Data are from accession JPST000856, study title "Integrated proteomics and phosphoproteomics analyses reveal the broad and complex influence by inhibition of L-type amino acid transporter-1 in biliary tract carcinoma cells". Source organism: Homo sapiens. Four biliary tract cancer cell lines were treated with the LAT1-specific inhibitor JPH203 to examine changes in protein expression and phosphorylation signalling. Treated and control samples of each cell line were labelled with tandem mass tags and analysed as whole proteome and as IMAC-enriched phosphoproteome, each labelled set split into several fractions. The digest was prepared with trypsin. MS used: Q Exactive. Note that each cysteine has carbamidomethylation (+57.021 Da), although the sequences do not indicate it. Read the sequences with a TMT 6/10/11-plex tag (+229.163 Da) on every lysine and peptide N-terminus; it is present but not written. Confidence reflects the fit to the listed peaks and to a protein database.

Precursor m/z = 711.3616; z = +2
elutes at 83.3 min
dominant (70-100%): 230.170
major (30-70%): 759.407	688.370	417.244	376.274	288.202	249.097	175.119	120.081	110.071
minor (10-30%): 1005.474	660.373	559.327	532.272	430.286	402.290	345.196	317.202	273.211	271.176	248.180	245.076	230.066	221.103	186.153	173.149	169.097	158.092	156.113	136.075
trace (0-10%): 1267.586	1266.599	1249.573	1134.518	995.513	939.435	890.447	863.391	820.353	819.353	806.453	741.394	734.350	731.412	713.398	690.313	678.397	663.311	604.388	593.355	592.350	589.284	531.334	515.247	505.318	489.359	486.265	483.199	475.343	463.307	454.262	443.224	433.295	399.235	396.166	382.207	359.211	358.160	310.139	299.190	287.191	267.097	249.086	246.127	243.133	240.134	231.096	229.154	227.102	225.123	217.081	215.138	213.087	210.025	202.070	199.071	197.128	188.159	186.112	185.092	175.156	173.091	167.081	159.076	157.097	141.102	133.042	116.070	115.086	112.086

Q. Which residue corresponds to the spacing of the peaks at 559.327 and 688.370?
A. The gap comes to 129.043. The residue that fits is glutamate (E), residue mass 129.043.

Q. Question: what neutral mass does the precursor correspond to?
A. Computed: 1420.709 Da. Method: (m/z − 1.00728) × 2.

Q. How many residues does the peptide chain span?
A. Number of residues: 10.

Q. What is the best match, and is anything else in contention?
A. SIEEAMN[Deamidated]EIR (confidence 99%)

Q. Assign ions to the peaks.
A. 112.086 (R-NH3 immonium), 158.092 (y1-NH3), 175.119 (y1), 215.138 (int. IE-CO), 217.081 (int. N[Deamidated]E-CO), 225.123 (int. IE-H2O), 230.170 (intact tag), 243.133 (int. IE), 245.076 (int. N[Deamidated]E), 271.176 (y2-NH3), 288.202 (y2), 317.202 (b1), 358.160 (int. N[Deamidated]EI), 399.235 (y3-H2O), 402.290 (a2), 417.244 (y3), 430.286 (b2), 515.247 (y4-NH3), 531.334 (a3), 532.272 (y4), 559.327 (b3), 660.373 (a4), 663.311 (y5), 688.370 (b4), 731.412 (a5), 734.350 (y6), 741.394 (b5-H2O), 759.407 (b5), 863.391 (y7), 890.447 (b6), 1005.474 (b7), 1134.518 (b8)

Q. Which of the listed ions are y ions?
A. y1, y2, y3, y4, y5, y6 and y7.